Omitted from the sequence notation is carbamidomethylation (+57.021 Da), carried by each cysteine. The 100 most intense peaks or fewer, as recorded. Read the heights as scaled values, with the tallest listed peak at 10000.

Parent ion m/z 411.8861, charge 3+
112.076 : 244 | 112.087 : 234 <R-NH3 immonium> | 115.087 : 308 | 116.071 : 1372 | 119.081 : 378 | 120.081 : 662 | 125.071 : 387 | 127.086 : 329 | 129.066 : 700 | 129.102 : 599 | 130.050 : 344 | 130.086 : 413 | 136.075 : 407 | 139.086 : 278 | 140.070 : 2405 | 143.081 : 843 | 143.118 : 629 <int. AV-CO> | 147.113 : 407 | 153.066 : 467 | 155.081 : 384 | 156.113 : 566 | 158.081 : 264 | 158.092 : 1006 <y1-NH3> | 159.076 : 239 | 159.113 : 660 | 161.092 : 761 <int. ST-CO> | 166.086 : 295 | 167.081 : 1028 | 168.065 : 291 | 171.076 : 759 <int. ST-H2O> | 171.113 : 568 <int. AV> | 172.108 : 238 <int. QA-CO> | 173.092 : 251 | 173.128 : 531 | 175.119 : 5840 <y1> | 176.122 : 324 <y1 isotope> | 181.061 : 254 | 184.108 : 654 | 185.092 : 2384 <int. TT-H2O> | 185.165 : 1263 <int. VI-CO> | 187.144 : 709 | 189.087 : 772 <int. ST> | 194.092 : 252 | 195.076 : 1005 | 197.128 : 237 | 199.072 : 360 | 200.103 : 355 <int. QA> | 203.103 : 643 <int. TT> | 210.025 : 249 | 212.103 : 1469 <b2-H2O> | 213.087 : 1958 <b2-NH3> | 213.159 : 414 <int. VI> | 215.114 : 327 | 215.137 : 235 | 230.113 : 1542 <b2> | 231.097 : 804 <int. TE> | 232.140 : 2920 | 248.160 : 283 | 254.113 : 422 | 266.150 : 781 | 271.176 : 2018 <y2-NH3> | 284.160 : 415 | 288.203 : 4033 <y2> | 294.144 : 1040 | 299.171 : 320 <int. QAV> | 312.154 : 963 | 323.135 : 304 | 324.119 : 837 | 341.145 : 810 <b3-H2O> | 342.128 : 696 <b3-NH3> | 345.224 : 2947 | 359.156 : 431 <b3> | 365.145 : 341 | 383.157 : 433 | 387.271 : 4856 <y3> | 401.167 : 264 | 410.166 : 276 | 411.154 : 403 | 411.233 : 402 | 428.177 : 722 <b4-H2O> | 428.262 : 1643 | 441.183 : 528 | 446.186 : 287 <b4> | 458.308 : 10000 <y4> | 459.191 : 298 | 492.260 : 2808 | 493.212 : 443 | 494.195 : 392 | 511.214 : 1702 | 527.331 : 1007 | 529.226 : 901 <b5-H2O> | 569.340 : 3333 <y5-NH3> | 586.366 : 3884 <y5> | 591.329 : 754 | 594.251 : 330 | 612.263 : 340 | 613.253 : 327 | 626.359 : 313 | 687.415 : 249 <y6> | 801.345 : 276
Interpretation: QTESTTQAVIR, 99%
Theoretical neutral mass: 1232.6361 Da | Intensity explained: 56% | Backbone bonds with an ion: 9 of 10 | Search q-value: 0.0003 | Protein match: Phycobiliprotein ApcE (apcE, P28035) | Protein positions: 540-550 | Organism: Synechococcus sp. | Measured neutral mass: 1232.636 Da | Order not fixed by the main ion series: Q1-T2

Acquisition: The sample was prepared from Synechococcus elongatus PCC 7942 = FACHB-805. Experimental condition: strain: PCC 7942; material: cells; genotype: sucrose export strain (CscB-SPS); extract: streptavidin-enriched biotinylated proteins; comparison: RpaA-APEX2 bait versus parent strain without fusion. Proteins were digested with trypsin. Instrument = Q Exactive. The peak lists were processed by MaxQuant, which moves fragments of known charge to their 1+ m/z.